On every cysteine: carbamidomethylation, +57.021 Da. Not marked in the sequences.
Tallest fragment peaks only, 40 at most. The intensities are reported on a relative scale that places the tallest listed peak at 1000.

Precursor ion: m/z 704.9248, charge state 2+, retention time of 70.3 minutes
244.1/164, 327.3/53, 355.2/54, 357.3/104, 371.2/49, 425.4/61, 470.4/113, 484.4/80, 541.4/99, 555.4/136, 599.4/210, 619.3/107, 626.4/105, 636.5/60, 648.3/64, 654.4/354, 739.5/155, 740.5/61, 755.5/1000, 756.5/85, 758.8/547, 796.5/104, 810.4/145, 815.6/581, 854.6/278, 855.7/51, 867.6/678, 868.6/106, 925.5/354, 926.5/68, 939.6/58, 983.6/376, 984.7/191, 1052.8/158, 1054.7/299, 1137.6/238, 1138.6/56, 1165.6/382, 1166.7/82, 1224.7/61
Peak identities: 244.1 [y2] | 357.3 [y3] | 470.4 [y4] | 599.4 [y5] | 755.5 [y7] | 854.6 [y8] | 925.5 [y9] | 1054.7 [y10] | 1224.7 [y12] | 355.2 [b4] | 484.4 [b5] | 555.4 [b6] | 654.4 [b7] | 810.4 [b9] | 939.6 [b10] | 1052.8 [b11] | 1165.6 [b12] | 636.5 [b7-18] | 327.3 [a4] | 756.5 [y7 iso1] | 855.7 [y8 iso1] | 926.5 [y9 iso1] | 1166.7 [b12 iso1]
Match: ALGLEAVGVELLPK, confident
Mods: none | Chemical formula: C65H113N15O19 | Calculated mass: 1407.8337 Da | Mass error: +0.9 ppm | Share of listed intensity explained: 55% | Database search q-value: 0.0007 | Source protein: Glutathione reductase (gr, A0A7I8I5R5) | Order not fixed by the main ion series: A1-L2, G3-L4, G8-V9, P13-K14

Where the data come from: Taxonomy: Euglena gracilis. Flagella released by ethanol treatment and collected by differential centrifugation; pellicle isolated by sonication and sucrose gradient; whole cell lysate by sonication. Short in-gel SDS-PAGE with tryptic digest; nano LC-MS/MS on Orbitrap Velos Pro. Conditions of this sample: strain: Z1; medium: Hutner's medium; material: flagellar fraction. The peptides come from proteins digested with trypsin. MS instrument: LTQ Orbitrap Velos | fragmentation: CID. Low-resolution MS/MS; allow 0.5 m/z on fragment masses.